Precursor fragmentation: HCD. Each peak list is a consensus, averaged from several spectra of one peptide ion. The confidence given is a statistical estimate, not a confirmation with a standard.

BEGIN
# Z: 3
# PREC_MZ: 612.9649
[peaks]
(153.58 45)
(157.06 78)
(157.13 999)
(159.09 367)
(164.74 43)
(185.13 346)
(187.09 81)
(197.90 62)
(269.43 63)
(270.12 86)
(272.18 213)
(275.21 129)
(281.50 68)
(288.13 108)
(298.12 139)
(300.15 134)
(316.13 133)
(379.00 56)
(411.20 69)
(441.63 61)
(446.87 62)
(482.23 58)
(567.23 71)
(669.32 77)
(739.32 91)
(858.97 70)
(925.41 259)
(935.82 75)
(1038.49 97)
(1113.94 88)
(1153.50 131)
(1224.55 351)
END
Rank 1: ALEWLADIWW(ox)DDK(ox)K(ox) (prob. 80%); ALEWLADIW(ox)WDDK(ox)K(ox) (prob. 15%)
Same sequence; the site is what is uncertain.
Identified fragments (first sequence): 157.13 = a(2); 159.09 = immonium W; 185.13 = b(2); 288.13 = int(EW-CO); 298.12 = int(EW-H2O); 300.15 = int(LAD); 316.13 = int(EW); 482.23 = b(4)-H2O; 669.32 = y(10)++; 739.32 = y(5); 925.41 = y(6); 1038.49 = y(7); 1153.50 = y(8); 1224.55 = y(9)